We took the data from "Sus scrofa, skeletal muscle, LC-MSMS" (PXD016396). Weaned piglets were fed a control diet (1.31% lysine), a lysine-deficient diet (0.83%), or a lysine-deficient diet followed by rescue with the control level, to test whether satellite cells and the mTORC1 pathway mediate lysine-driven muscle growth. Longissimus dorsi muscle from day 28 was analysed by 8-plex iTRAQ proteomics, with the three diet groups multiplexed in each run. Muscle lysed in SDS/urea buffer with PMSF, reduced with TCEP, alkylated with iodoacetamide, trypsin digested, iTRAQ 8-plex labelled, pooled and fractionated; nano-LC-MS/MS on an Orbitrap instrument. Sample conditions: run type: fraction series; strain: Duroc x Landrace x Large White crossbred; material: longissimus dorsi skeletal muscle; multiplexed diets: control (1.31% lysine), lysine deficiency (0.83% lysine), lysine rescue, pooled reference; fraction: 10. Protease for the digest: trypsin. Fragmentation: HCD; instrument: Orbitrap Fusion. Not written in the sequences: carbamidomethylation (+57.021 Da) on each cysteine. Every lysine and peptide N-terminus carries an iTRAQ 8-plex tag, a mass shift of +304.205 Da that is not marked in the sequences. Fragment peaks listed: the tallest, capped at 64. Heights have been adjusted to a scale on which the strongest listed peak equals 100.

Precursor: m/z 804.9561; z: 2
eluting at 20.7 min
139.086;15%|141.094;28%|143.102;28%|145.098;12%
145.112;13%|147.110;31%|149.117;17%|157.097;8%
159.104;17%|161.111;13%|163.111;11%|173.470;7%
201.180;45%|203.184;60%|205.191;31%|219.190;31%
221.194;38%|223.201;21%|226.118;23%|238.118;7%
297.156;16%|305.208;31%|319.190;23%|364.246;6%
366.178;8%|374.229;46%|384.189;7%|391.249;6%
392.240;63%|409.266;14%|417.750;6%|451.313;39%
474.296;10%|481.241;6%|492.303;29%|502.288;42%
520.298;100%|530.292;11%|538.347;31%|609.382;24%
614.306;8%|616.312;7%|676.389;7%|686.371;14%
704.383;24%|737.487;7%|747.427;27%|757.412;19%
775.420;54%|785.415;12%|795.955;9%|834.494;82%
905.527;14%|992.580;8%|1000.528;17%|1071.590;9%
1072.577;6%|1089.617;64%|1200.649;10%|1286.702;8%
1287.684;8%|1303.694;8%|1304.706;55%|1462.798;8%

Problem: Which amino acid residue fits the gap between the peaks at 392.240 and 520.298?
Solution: The distance between the peaks is 128.058, which fits the residue mass of glutamine (Q), 128.059.

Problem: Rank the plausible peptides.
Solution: SQPSAPQASK
Chance of being right: 0.99
Close rivals: none in contention

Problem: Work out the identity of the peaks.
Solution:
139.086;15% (unassigned)|141.094;28% (unassigned)|143.102;28% (unassigned)|145.098;12% (unassigned)
145.112;13% (unassigned)|147.110;31% (unassigned)|149.117;17% (unassigned)|157.097;8% (unassigned)
159.104;17% (unassigned)|161.111;13% (unassigned)|163.111;11% (unassigned)|173.470;7% (unassigned)
201.180;45% (unassigned)|203.184;60% (unassigned)|205.191;31% (unassigned)|219.190;31% (unassigned)
221.194;38% (unassigned)|223.201;21% (unassigned)|226.118;23% (int. QP)|238.118;7% (unassigned)
297.156;16% (int. APQ)|305.208;31% (intact tag)|319.190;23% (unassigned)|364.246;6% (a1)
366.178;8% (unassigned)|374.229;46% (unassigned)|384.189;7% (unassigned)|391.249;6% (unassigned)
392.240;63% (b1)|409.266;14% (unassigned)|417.750;6% (y5(2+))|451.313;39% (y1)
474.296;10% (unassigned)|481.241;6% (unassigned)|492.303;29% (a2)|502.288;42% (b2-18)
520.298;100% (b2)|530.292;11% (unassigned)|538.347;31% (y2)|609.382;24% (y3)
614.306;8% (unassigned)|616.312;7% (unassigned)|676.389;7% (a4)|686.371;14% (b4-18)
704.383;24% (b4)|737.487;7% (unassigned)|747.427;27% (a5)|757.412;19% (b5-18)
775.420;54% (b5)|785.415;12% (unassigned)|795.955;9% (precursor-18(2+))|834.494;82% (y5)
905.527;14% (y6)|992.580;8% (unassigned)|1000.528;17% (b7)|1071.590;9% (y8-18)
1072.577;6% (y8-17)|1089.617;64% (y8)|1200.649;10% (y9-17)|1286.702;8% (unassigned)
1287.684;8% (unassigned)|1303.694;8% (unassigned)|1304.706;55% (unassigned)|1462.798;8% (unassigned)